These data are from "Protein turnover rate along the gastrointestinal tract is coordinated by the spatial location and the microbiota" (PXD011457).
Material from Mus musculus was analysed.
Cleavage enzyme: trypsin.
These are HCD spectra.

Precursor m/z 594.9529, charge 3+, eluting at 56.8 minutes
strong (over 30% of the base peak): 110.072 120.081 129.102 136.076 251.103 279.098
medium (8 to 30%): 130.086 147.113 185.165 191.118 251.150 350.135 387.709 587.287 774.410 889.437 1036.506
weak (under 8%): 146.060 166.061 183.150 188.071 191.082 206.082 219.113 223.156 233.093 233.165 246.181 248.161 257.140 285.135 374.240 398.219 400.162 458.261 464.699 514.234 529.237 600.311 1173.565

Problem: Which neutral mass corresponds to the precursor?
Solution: 1781.837 Da. Working: subtract the proton mass 1.00728 from the m/z, then multiply by 3.

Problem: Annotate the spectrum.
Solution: [(147.113, "y1 +K"), (246.181, "y2 +V"), (374.240, "y4 +GA"), (774.410, "y7 +ERD"), (387.709, "y7(2+)"), (889.437, "y8 +D"), (1036.506, "y9 +F"), (1173.565, "y10 +H"), (587.287, "y10(2+)"), (279.098, "b2 +DY"), (350.135, "b3 +A"), (129.102, "y1-H2O"), (130.086, "y1-NH3"), (251.103, "a2"), (191.118, "AF-CO internal"), (219.113, "AF internal"), (223.156, "IH-CO internal"), (251.150, "IH internal"), (257.140, "HF-CO internal"), (285.135, "HF internal"), (398.219, "FIH internal"), (400.162, "HFD internal"), (110.072, "immonium H"), (120.081, "immonium F"), (136.076, "immonium Y")]

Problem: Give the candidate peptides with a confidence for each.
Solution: DYAFIHFDERDGAVK
Reliability: 99%

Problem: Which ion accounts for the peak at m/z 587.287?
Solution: The ion y10(2+) accounts for m/z 587.287: the last 10 residues (HFDERDGAVK), charge 2+.

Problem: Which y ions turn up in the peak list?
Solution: y1, y2, y4, y7, y8, y9 and y10.

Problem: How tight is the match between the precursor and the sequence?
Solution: Since the calculated m/z is 594.9530, the error works out to -0.2 ppm.